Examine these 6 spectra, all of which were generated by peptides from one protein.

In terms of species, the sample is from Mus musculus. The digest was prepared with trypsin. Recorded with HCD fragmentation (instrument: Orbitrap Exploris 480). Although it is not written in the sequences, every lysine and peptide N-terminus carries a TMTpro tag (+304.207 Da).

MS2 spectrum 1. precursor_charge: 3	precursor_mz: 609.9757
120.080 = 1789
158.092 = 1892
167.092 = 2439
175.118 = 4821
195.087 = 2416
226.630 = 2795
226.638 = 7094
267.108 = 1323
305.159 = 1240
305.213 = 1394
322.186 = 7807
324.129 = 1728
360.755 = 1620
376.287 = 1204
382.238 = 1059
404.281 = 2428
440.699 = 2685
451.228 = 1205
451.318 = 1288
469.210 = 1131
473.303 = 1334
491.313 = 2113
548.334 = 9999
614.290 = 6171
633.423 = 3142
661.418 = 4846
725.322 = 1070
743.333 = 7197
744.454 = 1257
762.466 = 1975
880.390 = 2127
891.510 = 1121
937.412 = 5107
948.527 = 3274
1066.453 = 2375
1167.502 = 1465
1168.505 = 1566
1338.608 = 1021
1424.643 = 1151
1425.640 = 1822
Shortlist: {"VSGLTEGHEYEFR": "99%"}
Ion assignments: imm(F) (120.08), y(1)-NH3 (158.09), int(GH-CO) (167.09), y(1) (175.12), int(GH) (195.09), int(HE) (267.11), y(2)-NH3 (305.16), intact tag (305.21), y(2) (322.19), int(EGH) (324.13), a(1) (376.29), b(1) (404.28), y(6)^2 (440.70), y(3) (451.23), y(7)^2 (469.21), b(2)-H2O (473.30), b(2) (491.31), b(3) (548.33), y(4) (614.29), a(4) (633.42), b(4) (661.42), y(5)-H2O (725.32), y(5) (743.33), b(5)-H2O (744.45), b(5) (762.47), y(6) (880.39), b(6) (891.51), y(7) (937.41), b(7) (948.53), y(8) (1066.45), y(9) (1167.50), y(9) iso1 (1168.51), y(12) (1424.64), y(12) iso1 (1425.64)

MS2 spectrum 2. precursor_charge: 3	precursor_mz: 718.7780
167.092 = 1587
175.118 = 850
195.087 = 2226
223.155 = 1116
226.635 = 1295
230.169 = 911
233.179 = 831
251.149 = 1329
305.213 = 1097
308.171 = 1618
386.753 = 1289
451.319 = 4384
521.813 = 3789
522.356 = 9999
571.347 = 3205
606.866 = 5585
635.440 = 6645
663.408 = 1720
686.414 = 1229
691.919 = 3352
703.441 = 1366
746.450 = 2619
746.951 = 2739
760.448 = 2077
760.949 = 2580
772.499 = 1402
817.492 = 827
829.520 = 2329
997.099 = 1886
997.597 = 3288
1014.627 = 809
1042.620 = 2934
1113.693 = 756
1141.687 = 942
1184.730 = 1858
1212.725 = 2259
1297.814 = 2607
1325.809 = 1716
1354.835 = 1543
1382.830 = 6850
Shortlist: {"RIEPLEVALGHLAK": "99%"}
Ion assignments: int(GH-CO) (167.09), int(GH) (195.09), int(HL-CO) (223.16), int(HL) (251.15), intact tag (305.21), int(LGH) (308.17), y(4)^2 (386.75), y(1) (451.32), b(6)^2 (521.81), y(2) (522.36), b(7)^2 (571.35), b(8)^2 (606.87), y(3) (635.44), b(9)^2 (663.41), b(3)-NH3 (686.41), b(10)^2 (691.92), b(3) (703.44), b(11)^2 (760.45), b(11)^2 iso1 (760.95), y(4) (772.50), y(5) (829.52), a(6) (1014.63), b(6) (1042.62), a(7) (1113.69), b(7) (1141.69), a(8) (1184.73), b(8) (1212.73), a(9) (1297.81), b(9) (1325.81), y(10) (1354.84), b(10) (1382.83)

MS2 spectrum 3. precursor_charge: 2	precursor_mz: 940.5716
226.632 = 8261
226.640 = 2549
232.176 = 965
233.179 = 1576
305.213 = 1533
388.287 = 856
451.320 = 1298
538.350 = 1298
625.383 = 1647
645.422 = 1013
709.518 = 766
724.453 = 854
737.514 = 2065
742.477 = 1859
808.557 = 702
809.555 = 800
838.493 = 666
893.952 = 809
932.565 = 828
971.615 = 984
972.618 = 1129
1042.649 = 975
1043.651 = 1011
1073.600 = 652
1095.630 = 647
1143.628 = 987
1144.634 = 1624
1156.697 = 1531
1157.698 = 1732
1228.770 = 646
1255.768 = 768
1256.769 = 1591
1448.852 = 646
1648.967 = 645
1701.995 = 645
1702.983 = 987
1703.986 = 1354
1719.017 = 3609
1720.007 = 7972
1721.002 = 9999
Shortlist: {"KAYANVSSK": "99%"}
Ion assignments: intact tag (305.21), y(1) (451.32), y(2) (538.35), y(3) (625.38), a(1) (709.52), y(4) (724.45), b(1) (737.51), b(2) (808.56), y(5) (838.49), b(3) (971.62), b(3) iso1 (972.62), b(4) (1042.65), b(4) iso1 (1043.65), y(8) (1143.63), b(5) (1156.70), b(5) iso1 (1157.70), b(6) (1255.77)

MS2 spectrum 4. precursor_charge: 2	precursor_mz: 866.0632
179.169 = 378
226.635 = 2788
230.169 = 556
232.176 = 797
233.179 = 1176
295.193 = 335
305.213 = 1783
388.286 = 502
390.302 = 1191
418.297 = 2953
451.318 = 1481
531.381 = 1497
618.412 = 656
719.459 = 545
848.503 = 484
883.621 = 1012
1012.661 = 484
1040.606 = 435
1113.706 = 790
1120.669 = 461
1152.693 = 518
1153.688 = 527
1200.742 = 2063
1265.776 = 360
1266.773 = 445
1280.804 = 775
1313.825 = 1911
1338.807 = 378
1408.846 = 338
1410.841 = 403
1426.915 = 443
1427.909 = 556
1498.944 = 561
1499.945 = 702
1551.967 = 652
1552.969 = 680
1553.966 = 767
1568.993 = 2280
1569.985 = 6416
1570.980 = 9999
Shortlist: {"IISTEKK": "99%"}
Ion assignments: intact tag (305.21), a(1) (390.30), b(1) (418.30), y(1) (451.32), b(2) (531.38), b(3) (618.41), b(4) (719.46), b(5) (848.50), y(2) (883.62), y(3) (1012.66), y(4) (1113.71), y(5) (1200.74), b(6) (1280.80), y(6) (1313.83)

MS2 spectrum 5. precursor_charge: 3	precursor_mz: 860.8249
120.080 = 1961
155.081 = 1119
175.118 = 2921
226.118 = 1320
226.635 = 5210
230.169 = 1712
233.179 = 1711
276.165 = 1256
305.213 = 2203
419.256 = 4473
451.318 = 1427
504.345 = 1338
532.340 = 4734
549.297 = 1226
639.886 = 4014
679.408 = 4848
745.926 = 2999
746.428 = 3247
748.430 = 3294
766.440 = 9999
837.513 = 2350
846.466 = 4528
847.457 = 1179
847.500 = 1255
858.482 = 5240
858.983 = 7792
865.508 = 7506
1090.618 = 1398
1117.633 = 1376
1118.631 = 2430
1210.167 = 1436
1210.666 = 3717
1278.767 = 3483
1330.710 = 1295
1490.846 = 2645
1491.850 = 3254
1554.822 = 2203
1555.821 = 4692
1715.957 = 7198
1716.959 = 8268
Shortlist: {"NLFSVPGAPDKPTVSSVTR": "99%"}
Ion assignments: imm(F) (120.08), int(PG) (155.08), y(1) (175.12), int(PGA) (226.12), y(2) (276.17), intact tag (305.21), b(1) (419.26), a(2) (504.35), b(2) (532.34), y(5) (549.30), y(9)^2 (639.89), b(3) (679.41), y(11)^2 (745.93), y(11)^2 iso1 (746.43), b(4)-H2O (748.43), b(4) (766.44), a(5) (837.51), y(8) (846.47), b(5)-H2O (847.50), y(14)^2 (858.48), y(14)^2 iso1 (858.98), b(5) (865.51), b(8) (1090.62), y(9) (1278.77), y(11) (1490.85), y(11) iso1 (1491.85), y(14) (1715.96), y(14) iso1 (1716.96)

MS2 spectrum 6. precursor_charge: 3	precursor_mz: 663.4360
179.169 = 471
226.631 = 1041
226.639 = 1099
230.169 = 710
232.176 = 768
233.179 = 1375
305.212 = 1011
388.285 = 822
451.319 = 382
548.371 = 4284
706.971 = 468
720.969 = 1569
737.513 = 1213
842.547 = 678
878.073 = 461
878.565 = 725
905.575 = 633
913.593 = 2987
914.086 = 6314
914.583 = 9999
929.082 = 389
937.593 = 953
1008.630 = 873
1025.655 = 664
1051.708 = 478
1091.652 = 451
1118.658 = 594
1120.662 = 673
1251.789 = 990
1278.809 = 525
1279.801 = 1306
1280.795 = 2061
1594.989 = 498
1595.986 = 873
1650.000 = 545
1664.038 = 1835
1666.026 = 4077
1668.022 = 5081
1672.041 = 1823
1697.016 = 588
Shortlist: {"KAEAKPK": "99%"}
Ion assignments: intact tag (305.21), y(1) (451.32), y(2) (548.37), b(5)^2 (720.97), b(1) (737.51), b(3) (937.59), b(4) (1008.63), y(4) (1051.71), y(6) (1251.79)

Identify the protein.
Titin (Ttn, A2ASS6).